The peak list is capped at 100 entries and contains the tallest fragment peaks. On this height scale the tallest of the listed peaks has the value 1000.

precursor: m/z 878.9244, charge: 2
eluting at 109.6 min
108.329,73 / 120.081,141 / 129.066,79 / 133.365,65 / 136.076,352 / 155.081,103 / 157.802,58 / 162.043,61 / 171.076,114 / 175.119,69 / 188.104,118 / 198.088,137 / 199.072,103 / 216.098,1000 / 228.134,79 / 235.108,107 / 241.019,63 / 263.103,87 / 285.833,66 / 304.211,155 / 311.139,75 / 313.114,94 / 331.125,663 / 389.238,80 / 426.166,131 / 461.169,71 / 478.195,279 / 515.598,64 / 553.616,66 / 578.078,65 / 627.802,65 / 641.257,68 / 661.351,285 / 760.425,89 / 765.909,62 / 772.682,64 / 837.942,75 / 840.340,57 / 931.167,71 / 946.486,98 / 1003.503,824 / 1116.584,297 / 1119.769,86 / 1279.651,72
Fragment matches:
mz,ion
389.24,y3 +LEK
661.35,y6 +GNT
760.43,y7 +V
946.49,y9 +GE
1003.50,y10 +G
1116.58,y11 +I
1279.65,y12 +Y
216.10,b2 +NT
331.13,b3 +D
478.20,b4 +F
641.26,b5 +Y
198.09,b2-18
199.07,b2-17
313.11,b3-18
461.17,b4-17
188.10,a2
228.13,internal IGG
235.11,internal DF-28
263.10,internal DF
311.14,internal FY
426.17,internal DFY
120.08,imm. F
136.08,imm. Y
Top candidate: NTDFYIGGEVGNTLEK (0.99)
PTMs: none
Elemental formula: C77H117N19O28
Error: +1.5 ppm
Bonds covered: 9 of 15
Protein's organism: Homo sapiens
Measured neutral mass: 1755.834 Da
Peptide ends: one end was not made by the enzyme
Order taken from the database: N1-T2, G8-E9, G11-T13, L14-K16

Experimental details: The biological source of the sample is Homo sapiens. Protease used: trypsin. Note that the data were acquired on Q Exactive HF with HCD fragmentation.